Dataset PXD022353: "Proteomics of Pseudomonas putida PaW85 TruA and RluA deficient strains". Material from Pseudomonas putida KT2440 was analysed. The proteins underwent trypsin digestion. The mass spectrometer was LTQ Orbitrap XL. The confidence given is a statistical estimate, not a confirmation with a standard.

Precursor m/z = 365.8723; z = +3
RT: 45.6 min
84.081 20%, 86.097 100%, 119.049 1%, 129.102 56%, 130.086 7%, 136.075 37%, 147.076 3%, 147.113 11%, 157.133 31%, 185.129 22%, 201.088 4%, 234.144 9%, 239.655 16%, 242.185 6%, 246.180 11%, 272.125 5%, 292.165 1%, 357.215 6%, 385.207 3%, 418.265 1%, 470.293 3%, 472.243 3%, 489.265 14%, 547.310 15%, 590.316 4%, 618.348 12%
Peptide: YKTITNEVK
Conf.: 0.99
Modifications: none
Elemental formula: C49H82N12O16
Explained intensity: 67%
Cleavages seen: 5 of 8
Source protein: Pyruvate carboxylase subunit B (pycB, Q88C37)
Residues: 359-367
Stretches of unproven order: Y1-K2, T3-I4, N6-E7
Labelled peaks: 147.11 is y1 | 246.18 is y2 | 489.27 is y4 | 590.32 is y5 | 292.17 is b2 | 129.10 is y1-H2O | 130.09 is y1-NH3 | 357.22 is y3-H2O | 472.24 is y4-NH3 | 84.08 is imm K-NH3 | 86.10 is imm L/I | 136.08 is imm Y
Apparently also in the isolation window: LAEALKS/2 at m/z 366.22, with 185.13 is b2 | 234.14 is y2 | 385.21 is b4 | 418.27 is y4 | 547.31 is y5 | 618.35 is y6